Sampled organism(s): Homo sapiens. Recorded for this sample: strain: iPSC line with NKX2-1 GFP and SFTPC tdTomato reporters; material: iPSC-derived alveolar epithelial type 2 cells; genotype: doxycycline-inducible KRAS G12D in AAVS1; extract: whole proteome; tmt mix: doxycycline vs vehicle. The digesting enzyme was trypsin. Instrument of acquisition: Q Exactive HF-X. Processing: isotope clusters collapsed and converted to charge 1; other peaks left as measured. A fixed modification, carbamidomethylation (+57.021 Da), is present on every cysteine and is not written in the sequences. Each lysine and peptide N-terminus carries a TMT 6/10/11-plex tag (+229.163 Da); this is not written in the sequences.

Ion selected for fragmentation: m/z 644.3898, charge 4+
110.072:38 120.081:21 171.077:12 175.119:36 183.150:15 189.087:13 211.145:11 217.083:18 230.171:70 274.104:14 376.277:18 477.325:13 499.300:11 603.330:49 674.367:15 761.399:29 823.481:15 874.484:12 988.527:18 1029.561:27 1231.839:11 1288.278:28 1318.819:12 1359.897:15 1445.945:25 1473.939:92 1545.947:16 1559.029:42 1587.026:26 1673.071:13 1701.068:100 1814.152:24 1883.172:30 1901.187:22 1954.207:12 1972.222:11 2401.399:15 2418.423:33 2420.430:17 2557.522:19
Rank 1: SKSLKQNINLSAPIMSR
Estimated confidence: high
Other contenders: none in contention
Matched intensity: 67%
Protein match: DNA replication licensing factor MCM6 (MCM6, Q14566)
Protein positions: 513-529
Taxon: Homo sapiens
Stretches of unproven order: S1-K5, P13-S16
What each peak is: 175.119 is y1, 183.150 is int(PI-CO), 211.145 is int(PI), 230.171 is intact tag, 603.330 is y5, 674.367 is y6, 761.399 is y7, 874.484 is y8, 988.527 is y9, 1231.839 is b5, 1359.897 is b6, 1445.945 is a7, 1473.939 is b7, 1559.029 is a8, 1587.026 is b8, 1673.071 is a9, 1701.068 is b9, 1814.152 is b10, 1883.172 is b11-H2O, 1901.187 is b11, 1954.207 is b12-H2O, 1972.222 is b12